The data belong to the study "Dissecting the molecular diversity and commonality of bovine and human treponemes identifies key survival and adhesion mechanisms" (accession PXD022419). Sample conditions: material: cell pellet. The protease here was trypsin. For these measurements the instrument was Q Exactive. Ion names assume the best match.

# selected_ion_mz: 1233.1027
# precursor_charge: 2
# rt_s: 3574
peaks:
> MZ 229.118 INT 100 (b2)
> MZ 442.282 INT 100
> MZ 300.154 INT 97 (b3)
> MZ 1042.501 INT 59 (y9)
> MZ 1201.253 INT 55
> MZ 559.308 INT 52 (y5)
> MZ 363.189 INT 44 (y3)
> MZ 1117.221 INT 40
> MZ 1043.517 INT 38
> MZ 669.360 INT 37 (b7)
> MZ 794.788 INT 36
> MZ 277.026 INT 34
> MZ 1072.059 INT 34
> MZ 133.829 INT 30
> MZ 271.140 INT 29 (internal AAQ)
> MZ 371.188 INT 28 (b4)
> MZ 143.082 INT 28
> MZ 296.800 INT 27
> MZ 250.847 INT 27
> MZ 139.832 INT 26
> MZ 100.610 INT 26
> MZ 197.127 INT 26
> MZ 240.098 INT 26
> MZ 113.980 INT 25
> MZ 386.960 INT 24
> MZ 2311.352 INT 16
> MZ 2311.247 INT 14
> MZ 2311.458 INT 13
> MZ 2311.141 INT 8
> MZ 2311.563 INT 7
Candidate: DLAAQIGIDTAPEQPEEQPVSEK
Confidence: 0.90
Other candidates: none
Calculated mass: 2464.1969 Da
Bond coverage: 7 of 22
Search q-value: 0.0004
Protein: SPOR domain-containing protein (HMPREF9195_00887, A0AA87NMP4)
Position in protein: 122-144
Residues the ladder does not order: D1-L2, Q5-G7, I8-Q14, P15-Q18, P19-V20, S21-K23